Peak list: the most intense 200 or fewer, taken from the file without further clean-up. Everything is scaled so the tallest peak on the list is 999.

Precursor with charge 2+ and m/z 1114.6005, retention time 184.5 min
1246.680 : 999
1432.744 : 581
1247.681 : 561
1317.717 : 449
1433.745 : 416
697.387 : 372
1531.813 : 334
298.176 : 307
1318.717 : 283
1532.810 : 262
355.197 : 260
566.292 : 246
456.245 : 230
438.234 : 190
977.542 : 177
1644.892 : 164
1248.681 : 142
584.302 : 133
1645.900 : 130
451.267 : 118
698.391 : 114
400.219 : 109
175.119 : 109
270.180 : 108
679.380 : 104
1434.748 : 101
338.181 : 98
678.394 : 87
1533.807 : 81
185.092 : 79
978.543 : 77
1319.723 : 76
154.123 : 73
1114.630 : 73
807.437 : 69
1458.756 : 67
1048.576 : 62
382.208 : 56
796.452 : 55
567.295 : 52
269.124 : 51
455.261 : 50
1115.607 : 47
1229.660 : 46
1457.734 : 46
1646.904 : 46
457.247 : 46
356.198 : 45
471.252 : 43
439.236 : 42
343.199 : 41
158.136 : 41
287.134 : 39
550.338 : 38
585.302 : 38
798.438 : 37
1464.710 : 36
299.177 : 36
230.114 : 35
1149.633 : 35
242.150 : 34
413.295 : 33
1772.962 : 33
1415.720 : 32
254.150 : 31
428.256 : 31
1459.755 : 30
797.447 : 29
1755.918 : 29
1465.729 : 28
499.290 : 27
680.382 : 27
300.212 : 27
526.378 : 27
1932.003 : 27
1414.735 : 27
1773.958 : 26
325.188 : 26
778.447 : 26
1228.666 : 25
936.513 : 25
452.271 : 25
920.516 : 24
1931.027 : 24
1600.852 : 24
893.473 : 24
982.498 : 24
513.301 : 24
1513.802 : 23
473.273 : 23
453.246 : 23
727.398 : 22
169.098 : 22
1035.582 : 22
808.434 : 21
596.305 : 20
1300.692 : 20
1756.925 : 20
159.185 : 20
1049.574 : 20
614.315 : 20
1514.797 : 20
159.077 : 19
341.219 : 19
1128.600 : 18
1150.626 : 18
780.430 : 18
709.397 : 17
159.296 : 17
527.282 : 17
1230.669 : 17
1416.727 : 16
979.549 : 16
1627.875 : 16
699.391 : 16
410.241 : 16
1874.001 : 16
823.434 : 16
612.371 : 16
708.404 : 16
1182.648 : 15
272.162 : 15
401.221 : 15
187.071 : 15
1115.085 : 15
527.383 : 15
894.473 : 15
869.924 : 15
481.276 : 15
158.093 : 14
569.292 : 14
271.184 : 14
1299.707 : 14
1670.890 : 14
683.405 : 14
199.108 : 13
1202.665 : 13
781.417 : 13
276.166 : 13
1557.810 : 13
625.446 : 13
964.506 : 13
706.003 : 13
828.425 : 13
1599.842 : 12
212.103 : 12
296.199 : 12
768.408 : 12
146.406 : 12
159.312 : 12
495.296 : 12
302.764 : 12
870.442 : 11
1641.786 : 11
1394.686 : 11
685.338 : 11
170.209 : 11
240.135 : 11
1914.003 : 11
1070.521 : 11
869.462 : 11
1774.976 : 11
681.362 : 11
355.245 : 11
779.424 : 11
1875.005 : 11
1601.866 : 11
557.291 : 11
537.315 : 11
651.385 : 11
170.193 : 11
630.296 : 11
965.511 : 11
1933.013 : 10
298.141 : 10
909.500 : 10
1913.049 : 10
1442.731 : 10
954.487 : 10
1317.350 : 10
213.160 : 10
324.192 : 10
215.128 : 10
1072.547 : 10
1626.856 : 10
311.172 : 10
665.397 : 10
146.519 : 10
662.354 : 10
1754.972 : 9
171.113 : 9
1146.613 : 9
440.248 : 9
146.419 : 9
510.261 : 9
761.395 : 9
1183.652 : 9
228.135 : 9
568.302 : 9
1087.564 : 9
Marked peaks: 175.119: y1+ +R | 338.181: y2+ +Y | 451.267: y3+ +L | 550.338: y4+ +V | 678.394: y5+ +Q | 807.437: y6+ +E | 920.516: y7+ +L | 977.542: y8+ +G | 1048.576: y9+ +A | 1149.633: y10+ +T | 1246.680: y11+ +P | 1317.717: y12+ +A | 1432.744: y13+ +D | 1531.813: y14+ +V | 1644.892: y15+ +L | 1772.962: y16+ +Q | 1874.001: y17+ +T | 1931.027: y18+ +G | 185.092: b2+ +[+42.0106]-AA | 298.176: b3+ +L | 355.197: b4+ +G | 456.245: b5+ +T | 584.302: b6+ +Q | 697.387: b7+ +L | 796.452: b8+ +V | 158.093: y1-NH3+ | 1228.666: y11-H2O+ | 1229.660: y11-NH3+ | 1299.707: y12-H2O+ | 1300.692: y12-NH3+ | 1414.735: y13-H2O+ | 1415.720: y13-NH3+ | 1513.802: y14-H2O+ | 1627.875: y15-NH3+ | 1755.918: y16-NH3+ | 1914.003: y18-NH3+ | 438.234: b5-H2O+ | 566.292: b6-H2O+ | 679.380: b7-H2O+ | 778.447: b8-H2O+ | 779.424: b8-NH3+ | 893.473: b9-H2O+ | 964.506: b10-H2O+ | 270.180: a3+ | 159.077: int(GT) | 169.098: int(AP) | 171.113: int(LG) | 187.071: int(DA) | 199.108: int(PT) | 212.103: int(TQ-H2O) | 213.160: int(LV) | 228.135: int(QV) | 230.114: int(TQ) | 242.150: int(QL) | 254.150: int(LGT-H2O) | 269.124: int(GTQ-H2O) | 272.162: int(LGT) | 287.134: int(GTQ) | 325.188: int(TQL-H2O) | 341.219: int(QLV) | 343.199: int(TQL) | 400.219: int(LGTQ) | 440.248: int(PTAGL) | 569.292: int(PTAGLE) | 271.184: a3+ isotope | 299.177: b3+ isotope | 356.198: b4+ isotope | 401.221: int(LGTQ) isotope | 439.236: b5-H2O+ isotope | 452.271: y3+ isotope | 457.247: b5+ isotope | 567.295: b6-H2O+ isotope | 568.302: b6-H2O+ 2nd isotope | 585.302: b6+ isotope | 680.382: b7-H2O+ isotope | 698.391: b7+ isotope | 699.391: b7+ 2nd isotope | 808.434: y6+ isotope | 894.473: b9-H2O+ isotope | 965.511: b10-H2O+ isotope | 978.543: y8+ isotope | 979.549: y8+ 2nd isotope | 1049.574: y9+ isotope | 1230.669: y11-NH3+ isotope | 1247.681: y11+ isotope | 1248.681: y11+ 2nd isotope | 1318.717: y12+ isotope | 1319.723: y12+ 2nd isotope | 1416.727: y13-NH3+ isotope | 1433.745: y13+ isotope | 1434.748: y13+ 2nd isotope | 1514.797: y14-H2O+ isotope | 1532.810: y14+ isotope | 1533.807: y14+ 2nd isotope | 1645.900: y15+ isotope | 1646.904: y15+ 2nd isotope | 1756.925: y16-NH3+ isotope | 1773.958: y16+ isotope | 1774.976: y16+ 2nd isotope | 1875.005: y17+ isotope
Sequence: [+42.0106]-AALGTQLVDAPTAGLEQVLYR
Estimated probability: 99%
Other contenders: none
Modified residues: acetylation on the N-terminus
Error: +0.7 ppm
Intensity explained: 83%
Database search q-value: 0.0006
Taxon: Chlamydomonas reinhardtii

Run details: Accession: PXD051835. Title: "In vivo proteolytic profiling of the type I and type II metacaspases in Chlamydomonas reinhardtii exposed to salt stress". The biological source of the sample is Chlamydomonas reinhardtii. Recorded for this sample: material: cells; extract: N-terminal peptides enriched by strong cation exchange; mix: wild type (light label) and metacaspase mutant (heavy label). Protein cleavage by trypsin. Which instrument and fragmentation? Q Exactive HF and HCD.